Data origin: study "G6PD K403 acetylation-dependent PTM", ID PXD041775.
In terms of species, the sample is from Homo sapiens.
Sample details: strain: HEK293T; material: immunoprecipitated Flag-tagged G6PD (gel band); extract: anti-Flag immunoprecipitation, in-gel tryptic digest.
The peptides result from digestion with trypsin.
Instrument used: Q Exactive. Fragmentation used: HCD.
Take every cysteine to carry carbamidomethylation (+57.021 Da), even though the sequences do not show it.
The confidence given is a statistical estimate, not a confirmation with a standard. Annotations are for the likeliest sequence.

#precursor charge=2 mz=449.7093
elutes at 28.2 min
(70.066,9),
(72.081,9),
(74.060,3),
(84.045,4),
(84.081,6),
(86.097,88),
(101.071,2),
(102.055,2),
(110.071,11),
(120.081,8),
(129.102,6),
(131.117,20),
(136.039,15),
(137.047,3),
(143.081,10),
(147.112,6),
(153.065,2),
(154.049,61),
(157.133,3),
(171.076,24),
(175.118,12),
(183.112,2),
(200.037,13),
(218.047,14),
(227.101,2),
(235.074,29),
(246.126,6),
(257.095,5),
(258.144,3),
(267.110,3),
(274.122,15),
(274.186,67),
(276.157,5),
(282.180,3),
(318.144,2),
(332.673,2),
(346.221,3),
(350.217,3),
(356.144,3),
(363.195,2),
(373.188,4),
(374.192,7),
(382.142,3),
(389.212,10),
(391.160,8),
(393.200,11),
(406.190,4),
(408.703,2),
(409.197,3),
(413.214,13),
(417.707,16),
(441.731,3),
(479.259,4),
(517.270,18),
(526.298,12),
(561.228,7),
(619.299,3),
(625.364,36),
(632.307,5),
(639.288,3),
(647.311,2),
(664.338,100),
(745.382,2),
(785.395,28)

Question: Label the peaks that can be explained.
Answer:
72.081: imm(V)
84.045: imm(Q-17)
101.071: imm(Q)
120.081: imm(F)
171.076: b2-64
175.118: y1
235.074: b2
274.186: y2
318.144: b3-64
332.673: y5(2+)
374.192: y6-64(2+)
382.142: b3
389.212: y3
391.160: int(FQD)
406.190: y6(2+)
417.707: p-64(2+)
517.270: y4
561.228: b5-64
647.311: y5-17
664.338: y5

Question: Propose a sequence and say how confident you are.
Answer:
1) SM(+15.99)FQDVR - almost certain